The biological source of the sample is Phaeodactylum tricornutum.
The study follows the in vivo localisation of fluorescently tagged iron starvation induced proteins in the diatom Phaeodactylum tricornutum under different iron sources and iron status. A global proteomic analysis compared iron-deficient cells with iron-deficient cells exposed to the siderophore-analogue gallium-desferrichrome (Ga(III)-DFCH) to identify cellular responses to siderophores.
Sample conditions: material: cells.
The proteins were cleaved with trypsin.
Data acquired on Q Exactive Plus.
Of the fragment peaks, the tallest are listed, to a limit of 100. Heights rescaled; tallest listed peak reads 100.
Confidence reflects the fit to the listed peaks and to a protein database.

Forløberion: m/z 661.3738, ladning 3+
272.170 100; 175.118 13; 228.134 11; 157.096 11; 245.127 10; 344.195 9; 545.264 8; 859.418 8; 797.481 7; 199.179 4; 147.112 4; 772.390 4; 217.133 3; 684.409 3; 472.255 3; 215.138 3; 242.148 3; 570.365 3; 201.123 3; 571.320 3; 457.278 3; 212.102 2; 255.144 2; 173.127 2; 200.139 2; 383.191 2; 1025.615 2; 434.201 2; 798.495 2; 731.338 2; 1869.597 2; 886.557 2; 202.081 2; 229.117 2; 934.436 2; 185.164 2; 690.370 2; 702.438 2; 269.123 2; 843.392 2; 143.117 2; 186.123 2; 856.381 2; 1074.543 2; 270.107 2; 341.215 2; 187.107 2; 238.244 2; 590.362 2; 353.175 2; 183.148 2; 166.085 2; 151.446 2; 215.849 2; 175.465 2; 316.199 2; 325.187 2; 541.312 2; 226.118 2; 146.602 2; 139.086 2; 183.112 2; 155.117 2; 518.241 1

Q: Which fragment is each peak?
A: y1 (175.118); y2 (272.170); y5 (545.264); y7 (772.390); y8 (859.418); b2 (157.096); b3 (228.134); b4 (325.187); b5 (472.255); b6 (571.320); b7 (684.409); b8 (797.481); y2-NH3 (255.144); b2-H2O (139.086); a3 (200.139); int(LS-CO) (173.127); int(LS-H2O) (183.112); int(VS) (187.107); int(LS) (201.123); int(SN) (202.081); int(PF-CO) (217.133); int(GAP) (226.118); int(PF) (245.127); int(LLN) (341.215); int(PFV) (344.195); int(PFVL) (457.278); int(PFVLL) (570.365)

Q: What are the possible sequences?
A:
#1 VGAPFVLLLNVSNLSADPR - confident

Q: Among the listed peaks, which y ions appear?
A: y1, y2, y5, y7 and y8.

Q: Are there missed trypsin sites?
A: Zero missed sites.

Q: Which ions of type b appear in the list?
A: b2, b3, b4, b5, b6, b7 and b8.